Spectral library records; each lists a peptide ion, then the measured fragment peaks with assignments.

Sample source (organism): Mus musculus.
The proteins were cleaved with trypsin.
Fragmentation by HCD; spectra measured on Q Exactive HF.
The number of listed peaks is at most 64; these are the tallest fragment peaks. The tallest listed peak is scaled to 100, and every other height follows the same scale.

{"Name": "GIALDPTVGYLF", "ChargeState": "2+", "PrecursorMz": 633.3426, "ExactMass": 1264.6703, "m_z": [120.08, 129.10, 130.07, 133.09, 136.08, 143.12, 147.11, 157.13, 159.09, 166.09, 169.13, 170.06, 171.11, 173.13, 181.10, 185.13, 193.10, 197.13, 199.11, 201.12, 216.13, 221.09, 229.12, 240.13, 242.13, 242.15, 249.16, 254.15, 258.14, 279.17, 280.17, 286.14, 296.12, 296.19, 298.17, 300.15, 310.21, 314.13, 320.16, 327.24, 334.17, 355.20, 355.24, 357.18, 377.18, 395.19, 405.25, 433.24, 452.25, 490.27, 500.25, 518.26, 603.35, 613.34, 631.34, 654.35, 746.37, 796.43, 817.41, 824.45, 987.51], "RelativeIntensity": [100, 9, 15, 3, 56, 65, 3, 11, 10, 54, 3, 3, 47, 4, 15, 10, 12, 9, 11, 7, 4, 9, 3, 4, 3, 48, 8, 3, 5, 27, 16, 4, 11, 3, 6, 14, 4, 4, 9, 3, 6, 9, 4, 7, 3, 5, 3, 4, 3, 11, 6, 6, 5, 3, 4, 5, 4, 4, 4, 9, 6], "ion": ["imm(F)", "", "", "", "imm(Y)", "a2", "", "internal IA-CO", "", "y1", "", "", "b2", "internal TV-CO", "internal PT-H2O", "internal IA", "internal GY-CO", "", "internal PT", "internal TV", "", "internal GY", "internal LD", "internal TVG-H2O", "", "b3", "", "", "internal TVG", "y2", "internal PTV-H2O", "", "internal DPT-H2O", "", "internal PTV", "internal ALD", "", "internal DPT", "internal VGY", "a4", "internal GYL", "internal PTVG", "b4", "", "", "", "", "internal VGYL", "b5-H2O", "", "", "internal PTVGY", "", "", "internal PTVGYL", "", "", "y7", "", "b9", "b10"]}
Confidence in the match: high

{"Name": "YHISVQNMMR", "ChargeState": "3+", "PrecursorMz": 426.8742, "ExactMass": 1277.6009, "m_z": [120.08, 127.09, 129.10, 130.06, 130.09, 132.08, 136.08, 141.10, 147.11, 156.08, 157.13, 158.09, 159.09, 159.11, 166.09, 170.06, 173.13, 175.09, 175.12, 182.08, 185.09, 187.09, 193.10, 199.18, 201.12, 209.10, 213.09, 215.14, 221.09, 223.11, 233.13, 251.15, 260.20, 261.12, 263.14, 272.17, 278.15, 284.10, 286.66, 289.13, 301.13, 304.67, 306.16, 337.16, 357.16, 366.18, 375.17, 414.21, 437.20, 450.25, 456.73, 478.27, 483.24, 501.25, 534.22, 551.24, 582.30, 634.36, 636.32, 641.36, 645.25, 662.28, 700.37, 815.40], "RelativeIntensity": [89, 29, 28, 17, 13, 12, 100, 7, 23, 37, 8, 7, 42, 7, 8, 49, 21, 15, 41, 10, 7, 9, 45, 10, 20, 12, 13, 9, 10, 9, 18, 7, 9, 14, 66, 7, 11, 12, 8, 9, 57, 8, 27, 15, 8, 8, 7, 20, 15, 10, 13, 9, 20, 17, 11, 29, 8, 23, 7, 8, 11, 14, 8, 9], "ion": ["", "", "", "", "", "", "imm(Y)", "", "", "", "", "y1-NH3", "", "", "", "", "", "", "y1", "", "", "", "", "", "", "", "", "", "", "", "", "", "", "", "", "", "", "", "", "y2-NH3", "b2", "", "y2", "", "", "", "", "b3", "y3", "", "", "", "b4-H2O", "b4", "y4-NH3", "y4", "b5-H2O", "", "", "", "", "y5-NH3", "", ""]}
Confidence in the match: high

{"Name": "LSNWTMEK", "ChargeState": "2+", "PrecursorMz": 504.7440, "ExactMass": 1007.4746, "m_z": [120.08, 125.11, 129.10, 130.07, 130.09, 133.06, 136.08, 147.11, 155.12, 157.13, 159.09, 173.13, 175.12, 183.11, 183.15, 187.07, 187.15, 192.10, 199.18, 201.12, 202.08, 204.10, 205.10, 216.10, 217.08, 225.10, 233.09, 235.12, 237.13, 240.13, 258.14, 276.15, 288.13, 294.18, 299.10, 301.13, 316.13, 365.19, 384.16, 402.18, 405.23, 407.20, 425.26, 508.25, 522.31, 534.27, 580.27, 694.32, 808.36, 895.40], "RelativeIntensity": [21, 16, 61, 22, 33, 39, 100, 40, 17, 14, 42, 75, 31, 12, 13, 11, 15, 19, 25, 51, 13, 11, 11, 22, 13, 14, 13, 11, 25, 24, 32, 32, 22, 19, 18, 21, 40, 31, 16, 16, 24, 48, 12, 37, 19, 15, 21, 30, 36, 66], "ion": ["", "", "y1-H2O", "", "y1-NH3", "", "", "y1", "", "", "imm(W)", "a2", "", "b2-H2O", "", "", "", "", "", "b2", "", "", "", "", "", "", "", "", "", "", "y2-H2O", "y2", "", "", "", "", "", "", "internal NWT-H2O", "internal NWT", "", "y3", "", "y4", "", "", "", "y5", "y6", "y7"]}
Confidence in the match: high